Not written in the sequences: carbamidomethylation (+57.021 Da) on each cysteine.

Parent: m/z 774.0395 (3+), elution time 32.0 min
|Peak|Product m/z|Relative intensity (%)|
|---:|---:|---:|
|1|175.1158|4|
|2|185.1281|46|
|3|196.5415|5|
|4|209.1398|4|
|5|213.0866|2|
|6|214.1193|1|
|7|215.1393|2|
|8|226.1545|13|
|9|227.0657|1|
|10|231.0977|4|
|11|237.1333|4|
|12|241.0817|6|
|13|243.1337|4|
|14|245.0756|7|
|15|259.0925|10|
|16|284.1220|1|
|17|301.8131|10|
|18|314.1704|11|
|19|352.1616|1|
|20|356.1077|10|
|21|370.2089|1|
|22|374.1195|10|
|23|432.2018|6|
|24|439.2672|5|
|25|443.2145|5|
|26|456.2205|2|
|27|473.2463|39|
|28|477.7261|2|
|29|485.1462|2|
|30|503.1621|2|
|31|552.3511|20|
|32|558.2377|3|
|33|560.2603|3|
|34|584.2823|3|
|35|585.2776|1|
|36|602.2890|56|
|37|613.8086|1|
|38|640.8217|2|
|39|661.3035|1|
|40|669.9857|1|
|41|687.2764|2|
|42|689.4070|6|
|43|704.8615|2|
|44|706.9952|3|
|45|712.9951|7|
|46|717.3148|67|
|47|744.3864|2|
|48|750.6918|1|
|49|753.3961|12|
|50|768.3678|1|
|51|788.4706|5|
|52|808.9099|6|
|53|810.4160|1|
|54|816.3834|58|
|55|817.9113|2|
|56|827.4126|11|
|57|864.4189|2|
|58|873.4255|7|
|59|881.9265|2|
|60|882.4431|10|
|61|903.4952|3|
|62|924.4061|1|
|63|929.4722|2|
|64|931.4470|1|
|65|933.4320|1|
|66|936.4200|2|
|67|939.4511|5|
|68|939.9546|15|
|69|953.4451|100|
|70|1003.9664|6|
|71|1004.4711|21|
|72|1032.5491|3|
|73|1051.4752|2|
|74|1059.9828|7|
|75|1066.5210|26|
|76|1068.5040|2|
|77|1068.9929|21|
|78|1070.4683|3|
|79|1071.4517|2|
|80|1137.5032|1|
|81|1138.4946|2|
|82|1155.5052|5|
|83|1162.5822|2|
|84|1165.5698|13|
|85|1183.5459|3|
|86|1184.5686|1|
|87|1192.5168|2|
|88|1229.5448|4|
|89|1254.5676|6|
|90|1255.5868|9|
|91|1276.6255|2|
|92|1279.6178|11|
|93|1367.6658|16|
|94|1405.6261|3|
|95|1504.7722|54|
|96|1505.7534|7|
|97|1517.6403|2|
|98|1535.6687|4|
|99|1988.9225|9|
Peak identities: y1 (175.1158) | b2 (185.1281) | int HV-CO (209.1398) | int NV (214.1193) | int LE-CO (215.1393) | int PK (226.1545) | int ED-H2O (227.0657) | int EE-CO (231.0977) | int HV (237.1333) | int EE-H2O (241.0817) | int LE (243.1337) | int ED (245.0756) | int EE (259.0925) | b3 (314.1704) | int HVD (352.1616) | int EED-H2O (356.1077) | int EED (374.1195) | int PKNV (439.2672) | b4 (443.2145) | y4-NH3 (456.2205) | y4 (473.2463) | int EEDE (503.1621) | int PKNVI (552.3511) | b5 (558.2377) | y5-H2O (584.2823) | y5 (602.2890) | b6 (687.2764) | int PKNVIH (689.4070) | y6 (717.3148) | y13-NH3 2+ (744.3864) | p-NH3 3+ (768.3678) | y14-NH3 2+ (808.9099) | y7 (816.3834) | y15-NH3 2+ (873.4255) | y15 2+ (881.9265) | y8-NH3 (936.4200) | y16 2+ (939.4511) | y8 (953.4451) | y17 2+ (1003.9664) | y18-NH3 2+ (1059.9828) | y9 (1066.5210) | y18 2+ (1068.5040) | b10-H2O (1137.5032) | b10-NH3 (1138.4946) | b10 (1155.5052) | b11 (1254.5676) | y11 (1279.6178) | b12 (1367.6658) | y13 (1504.7722) | y17-H2O (1988.9225)
Rank 1: ALEEDEEPKNVIHVDEPNSR, probability 99%
Calculated monoisotopic mass: 2319.0979 Da
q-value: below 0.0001
Protein: Altered inheritance of mitochondria protein 21 (SMACR_03393, A0A8S8ZTY2)
Protein positions: 353-372
Organism: Sordaria macrospora
Precursor neutral mass: 2319.097 Da
Stretches of unproven order: A1-L2, P8-K9, P17-S19

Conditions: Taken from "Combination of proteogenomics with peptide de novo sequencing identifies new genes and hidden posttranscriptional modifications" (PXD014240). The sample was prepared from Sordaria macrospora. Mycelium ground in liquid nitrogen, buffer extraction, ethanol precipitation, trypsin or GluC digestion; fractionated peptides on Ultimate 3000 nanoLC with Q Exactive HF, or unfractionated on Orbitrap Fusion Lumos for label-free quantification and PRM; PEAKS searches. Experimental condition: strain: R19027 (wild type); genotype: wild type; genome: PRJNA391581; material: mycelium; time: 7 days; medium: BMM liquid medium; method: trypsin digestion, pH 8. The peptides result from digestion with trypsin.